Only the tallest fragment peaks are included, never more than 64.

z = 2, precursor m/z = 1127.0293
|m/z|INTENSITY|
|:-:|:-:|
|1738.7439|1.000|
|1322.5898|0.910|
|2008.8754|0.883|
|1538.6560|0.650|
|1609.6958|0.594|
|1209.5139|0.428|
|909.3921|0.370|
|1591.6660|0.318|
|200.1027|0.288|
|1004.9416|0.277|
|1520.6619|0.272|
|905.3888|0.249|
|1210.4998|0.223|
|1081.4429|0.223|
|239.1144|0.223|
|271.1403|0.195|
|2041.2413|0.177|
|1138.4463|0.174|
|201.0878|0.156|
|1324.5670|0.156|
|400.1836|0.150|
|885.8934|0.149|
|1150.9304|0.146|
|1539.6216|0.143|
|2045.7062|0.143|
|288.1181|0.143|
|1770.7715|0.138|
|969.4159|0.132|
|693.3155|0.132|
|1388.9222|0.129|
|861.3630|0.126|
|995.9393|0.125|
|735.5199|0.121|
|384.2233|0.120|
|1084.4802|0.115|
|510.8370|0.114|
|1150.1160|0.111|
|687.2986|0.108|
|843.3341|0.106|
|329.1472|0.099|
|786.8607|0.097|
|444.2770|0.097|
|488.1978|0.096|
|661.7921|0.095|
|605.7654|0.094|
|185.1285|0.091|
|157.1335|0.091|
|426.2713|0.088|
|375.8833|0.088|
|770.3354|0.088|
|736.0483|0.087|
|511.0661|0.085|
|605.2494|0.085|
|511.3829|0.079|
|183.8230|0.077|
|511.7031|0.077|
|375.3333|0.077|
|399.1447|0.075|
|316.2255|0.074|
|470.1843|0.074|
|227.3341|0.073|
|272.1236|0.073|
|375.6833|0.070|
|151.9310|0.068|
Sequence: THPELDTDGDGALSEAEAQALL (prob. 99%)
Elemental formula: C94H149N25O39
Calculated mass: 2252.0445 Da
Mass error: -0.2 ppm
Backbone bonds with an ion: 13 of 21
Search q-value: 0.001
Neutral mass: 2252.044 Da
What each peak is: 157.13 int AL-CO, 185.13 int AL, 200.10 int AQ, 201.09 int EA, 239.11 b2, 271.14 int AQA, 272.12 int AEA, 288.12 int SEA, 316.23 y3, 329.15 int EAQ, 384.22 int AQAL, 400.18 int AEAQ, 426.27 y4-H2O, 444.28 y4, 605.25 b12++, 661.79 b13++, 693.32 b6, 905.39 b18++, 909.39 b8, 969.42 b19++, 995.94 b20-H2O++, 1004.94 b20++, 1081.44 b10, 1138.45 b11, 1209.51 b12, 1322.59 b13, 1520.66 b15-H2O, 1538.66 b15, 1591.67 b16-H2O, 1609.70 b16, 1738.74 b17, 2008.88 b20

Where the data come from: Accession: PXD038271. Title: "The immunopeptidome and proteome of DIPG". The sample was prepared from Homo sapiens. Experimental condition: strain: SU-DIPG35; material: cultured cells; health: diffuse intrinsic pontine glioma; medium: tumor stem medium; extract: HLA-A2 peptide pull-down (BB7.2); method: Q Exactive Plus, nanoLC-MS/MS DDA. The peptides under study were measured in the absence of a protease digestion step.